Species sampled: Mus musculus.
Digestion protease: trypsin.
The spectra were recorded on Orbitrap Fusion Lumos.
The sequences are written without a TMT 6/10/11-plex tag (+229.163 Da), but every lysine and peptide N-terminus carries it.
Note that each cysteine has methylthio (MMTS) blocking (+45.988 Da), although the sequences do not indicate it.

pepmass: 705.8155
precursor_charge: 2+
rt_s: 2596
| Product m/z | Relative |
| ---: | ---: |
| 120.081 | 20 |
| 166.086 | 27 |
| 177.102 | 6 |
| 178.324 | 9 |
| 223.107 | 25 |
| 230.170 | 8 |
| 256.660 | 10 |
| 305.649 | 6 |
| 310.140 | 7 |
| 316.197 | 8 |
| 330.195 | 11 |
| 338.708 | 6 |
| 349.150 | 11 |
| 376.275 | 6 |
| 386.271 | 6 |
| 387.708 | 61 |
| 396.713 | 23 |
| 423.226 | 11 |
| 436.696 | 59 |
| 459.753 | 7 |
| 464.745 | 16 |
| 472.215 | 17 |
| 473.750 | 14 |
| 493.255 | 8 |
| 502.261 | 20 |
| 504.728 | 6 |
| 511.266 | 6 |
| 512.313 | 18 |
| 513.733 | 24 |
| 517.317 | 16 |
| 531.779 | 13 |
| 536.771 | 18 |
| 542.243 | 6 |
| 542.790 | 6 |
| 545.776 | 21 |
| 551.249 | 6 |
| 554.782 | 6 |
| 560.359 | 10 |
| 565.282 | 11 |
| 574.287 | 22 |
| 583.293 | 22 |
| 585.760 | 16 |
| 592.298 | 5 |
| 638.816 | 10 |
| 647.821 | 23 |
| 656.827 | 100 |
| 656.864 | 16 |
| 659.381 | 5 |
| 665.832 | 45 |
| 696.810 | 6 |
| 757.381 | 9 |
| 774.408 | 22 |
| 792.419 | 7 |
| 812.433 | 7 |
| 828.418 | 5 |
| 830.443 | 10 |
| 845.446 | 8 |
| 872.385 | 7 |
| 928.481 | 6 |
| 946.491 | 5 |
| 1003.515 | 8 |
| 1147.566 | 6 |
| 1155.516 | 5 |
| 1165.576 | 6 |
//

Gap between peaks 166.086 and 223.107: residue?
The gap amounts to 57.021; the matching residue is glycine (G) at residue mass 57.021.

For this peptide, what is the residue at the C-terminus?
The residue is phenylalanine (F).

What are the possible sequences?
1. RGS(+79.97)FDATGSGF - confident, 99%

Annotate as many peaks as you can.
{"120.081": "imm. F", "166.086": "y1", "223.107": "y2", "230.170": "intact tag", "310.140": "y3", "349.150": "y4-18", "386.271": "b1", "387.708": "b5-98^2", "423.226": "b6-98^2", "436.696": "b5^2", "472.215": "b6^2", "473.750": "b7-98^2", "502.261": "b8-98^2", "512.313": "b3-98", "513.733": "b7-18^2", "542.243": "b8-18^2", "545.776": "b9-98^2", "551.249": "b8^2", "574.287": "b10-98^2", "585.760": "b9-18^2", "656.827": "precursor-98^2", "659.381": "b4-98", "696.810": "precursor-18^2", "774.408": "b5-98", "845.446": "b6-98", "872.385": "b5", "946.491": "b7-98", "1003.515": "b8-98", "1147.566": "b10-98"}

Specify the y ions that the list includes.
y1, y2 and y3.

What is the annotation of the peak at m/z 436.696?
m/z 436.696 is due to b5^2, that is, the first 5 residues (RGSFD), charge 2+.

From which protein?
Plectin (Plec, Q9QXS1), residues 4647 to 4657.

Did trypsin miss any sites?
Cleavage did not occur after R1; the total is 1.